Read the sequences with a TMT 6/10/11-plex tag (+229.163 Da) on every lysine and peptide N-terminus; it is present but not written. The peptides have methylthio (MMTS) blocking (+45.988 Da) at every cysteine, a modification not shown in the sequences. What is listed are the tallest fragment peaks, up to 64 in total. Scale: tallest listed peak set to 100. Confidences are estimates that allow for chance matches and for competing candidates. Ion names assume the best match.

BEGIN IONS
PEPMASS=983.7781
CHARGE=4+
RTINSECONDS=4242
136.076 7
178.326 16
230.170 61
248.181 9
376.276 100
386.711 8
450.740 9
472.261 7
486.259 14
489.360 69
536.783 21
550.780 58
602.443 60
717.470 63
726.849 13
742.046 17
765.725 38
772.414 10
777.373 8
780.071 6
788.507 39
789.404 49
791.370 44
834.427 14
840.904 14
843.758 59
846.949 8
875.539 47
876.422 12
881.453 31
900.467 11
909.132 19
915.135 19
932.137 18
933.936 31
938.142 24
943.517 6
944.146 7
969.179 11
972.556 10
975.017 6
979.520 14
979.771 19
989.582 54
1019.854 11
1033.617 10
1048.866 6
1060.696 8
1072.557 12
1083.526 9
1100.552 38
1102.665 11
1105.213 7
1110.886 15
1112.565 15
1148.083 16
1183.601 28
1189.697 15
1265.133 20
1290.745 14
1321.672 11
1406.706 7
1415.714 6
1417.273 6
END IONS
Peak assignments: 376.276: y1, 489.360: y2, 602.443: y3, 717.470: y4, 788.507: y5, 875.539: y6, 989.582: y7, 1102.665: y8, 1189.697: y9, 1290.745: y10, 1033.617: y15++, 772.414: b4, 386.711: b4++, 900.467: b5, 450.740: b5++, 486.259: b6++, 1100.552: b7, 550.780: b7++, 726.849: b11++, 791.370: b12++, 840.904: b13++, 876.422: b14++, 933.936: b15++, 1112.565: b16++, 742.046: b16+++, 1148.083: b17++, 765.725: b17+++, 1183.601: b18++, 789.404: b18+++, 1265.133: b19++, 843.758: b19+++, 1321.672: b20++, 881.453: b20+++, 915.135: b21+++, 1415.714: b22++, 944.146: b22+++, 1019.854: b24+++, 1048.866: b25+++, 1110.886: b27+++, 972.556: y7-NH3, 1083.526: b7-NH3, 1406.706: b22-H2O++, 1072.557: a7, 979.520: precursor-NH3++++, 136.076: immonium Y, 230.170: tag ion, 979.771: precursor-NH3++++ M+1
Proposed peptide: QREEQAEPDGT(-18.01)EVADKAAYLTSLNSADLLK (confidence 0.60) / QREEQAEPD(-18.01)GTEVADKAAYLTSLNSADLLK (confidence 0.25)
Protein's organism: Mus musculus

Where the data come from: The origin of the sample is Mus musculus. Experimental condition: strain: C57BL/6J; material: quadriceps muscle; extract: TiO2 phosphopeptide enrichment (acetyl-lysine flow-through); sex: male; mixed groups: young, aged, aged + Corylin, pooled reference. Peptides were produced with trypsin as the protease. Note that the instrument was Orbitrap Fusion Lumos.